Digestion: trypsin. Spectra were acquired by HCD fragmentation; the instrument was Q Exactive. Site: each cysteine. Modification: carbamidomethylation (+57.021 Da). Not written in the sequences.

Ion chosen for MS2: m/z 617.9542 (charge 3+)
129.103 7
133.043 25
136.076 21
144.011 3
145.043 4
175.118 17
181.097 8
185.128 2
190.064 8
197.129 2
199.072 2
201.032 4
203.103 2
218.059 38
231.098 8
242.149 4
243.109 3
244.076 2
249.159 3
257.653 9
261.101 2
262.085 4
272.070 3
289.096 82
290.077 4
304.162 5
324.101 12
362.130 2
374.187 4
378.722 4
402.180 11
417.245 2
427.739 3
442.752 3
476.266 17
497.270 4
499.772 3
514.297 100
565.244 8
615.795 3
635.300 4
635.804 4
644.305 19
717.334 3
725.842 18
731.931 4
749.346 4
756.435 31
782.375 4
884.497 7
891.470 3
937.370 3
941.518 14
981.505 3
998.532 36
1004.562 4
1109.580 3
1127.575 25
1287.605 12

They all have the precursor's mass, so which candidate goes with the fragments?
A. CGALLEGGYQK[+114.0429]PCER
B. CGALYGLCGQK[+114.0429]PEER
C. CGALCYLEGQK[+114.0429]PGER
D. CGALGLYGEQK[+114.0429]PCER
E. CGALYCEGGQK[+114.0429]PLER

The answer is E, CGALYCEGGQK[+114.0429]PLER.

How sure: very high, 99%
Matched peaks: a1+ = 133.043 | immonium Y = 136.076 | y1+ = 175.118 | internal AL = 185.128 | a2+ = 190.064 | b2+ = 218.059 | internal GAL = 242.149 | internal GGQ = 243.109 | y4++ = 257.653 | a3+ = 261.101 | internal CE-CO = 262.085 | internal CE-H2O = 272.070 | b3+ = 289.096 | internal CE = 290.077 | y2+ = 304.162 | internal YC = 324.101 | a4+ = 374.187 | y5++ = 378.722 | b4+ = 402.180 | y3+ = 417.245 | y6++ = 442.752 | y4-NH3+ = 497.270 | y8++ = 499.772 | y4+ = 514.297 | b5+ = 565.244 | y10-H2O++ = 635.300 | y10-NH3++ = 635.804 | y10++ = 644.305 | y11-NH3++ = 717.334 | y11++ = 725.842 | y5+ = 756.435 | y12++ = 782.375 | y6+ = 884.497 | y7+ = 941.518 | y8-NH3+ = 981.505 | y8+ = 998.532 | y9-H2O+ = 1109.580 | y9+ = 1127.575 | y10+ = 1287.605